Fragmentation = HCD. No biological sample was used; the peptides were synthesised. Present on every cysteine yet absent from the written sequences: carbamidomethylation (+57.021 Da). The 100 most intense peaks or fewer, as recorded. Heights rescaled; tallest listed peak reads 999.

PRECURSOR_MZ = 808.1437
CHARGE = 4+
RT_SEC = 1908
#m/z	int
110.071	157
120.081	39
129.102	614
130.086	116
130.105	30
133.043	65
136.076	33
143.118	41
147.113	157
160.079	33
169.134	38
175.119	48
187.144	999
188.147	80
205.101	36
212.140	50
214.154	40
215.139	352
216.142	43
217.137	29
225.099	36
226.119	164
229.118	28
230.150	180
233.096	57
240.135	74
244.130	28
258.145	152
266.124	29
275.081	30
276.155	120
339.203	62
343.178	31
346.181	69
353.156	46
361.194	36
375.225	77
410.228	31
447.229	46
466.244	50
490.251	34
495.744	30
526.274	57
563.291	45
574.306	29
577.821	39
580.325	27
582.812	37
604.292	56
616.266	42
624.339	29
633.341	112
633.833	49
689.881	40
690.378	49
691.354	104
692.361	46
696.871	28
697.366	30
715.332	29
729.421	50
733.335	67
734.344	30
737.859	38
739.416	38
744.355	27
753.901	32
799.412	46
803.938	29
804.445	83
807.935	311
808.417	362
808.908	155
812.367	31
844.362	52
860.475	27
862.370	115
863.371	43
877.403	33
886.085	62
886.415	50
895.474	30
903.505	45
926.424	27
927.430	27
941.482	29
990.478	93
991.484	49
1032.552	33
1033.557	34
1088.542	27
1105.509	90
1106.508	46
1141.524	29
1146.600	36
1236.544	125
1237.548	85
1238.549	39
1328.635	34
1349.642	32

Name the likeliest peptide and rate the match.
1. TLMTKPQISHQIVENCIMDKEENDVEK (99%)

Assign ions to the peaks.
147.113: y1; 276.155: y2; 375.225: y3; 490.251: y4; 604.292: y5; 733.335: y6; 862.370: y7; 990.478: y8; 495.744: y8^2; 1105.509: y9; 1236.544: y10; 1349.642: y11; 812.367: y13^2; 926.424: y15^2; 215.139: b2; 346.181: b3; 447.229: b4; 633.341: b11^2; 689.881: b12^2; 739.416: b13^2; 803.938: b14^2; 574.306: b15^3; 129.102: y1-H2O; 130.086: y1-NH3; 258.145: y2-H2O; 715.332: y6-H2O; 844.362: y7-H2O; 624.339: b11-H2O^2; 187.144: a2; 205.101: internal MT-CO; 212.140: internal TK-H2O; 225.099: internal SH; 226.119: internal PQ; 229.118: internal VE; 230.150: internal TK; 233.096: internal MT; 244.130: internal DK; 266.124: internal HQ; 275.081: internal NC; 339.203: internal PQI; 353.156: internal SHQ; 361.194: internal MTK; 466.244: internal QISH; 691.354: internal PQISHQ; 110.071: imm(H); 133.043: imm(C(cam)); 130.105: y1-H2O isotope; 188.147: a2 isotope; 216.142: b2 isotope; 690.378: b12^2 isotope; 692.361: internal PQISHQ isotope; 734.344: y6 isotope; 863.371: y7 isotope; 991.484: y8 isotope; 1106.508: y9 isotope; 1237.548: y10 isotope; 1238.549: y10 2nd isotope

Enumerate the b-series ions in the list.
b2, b3, b4, b11, b12, b13, b14 and b15.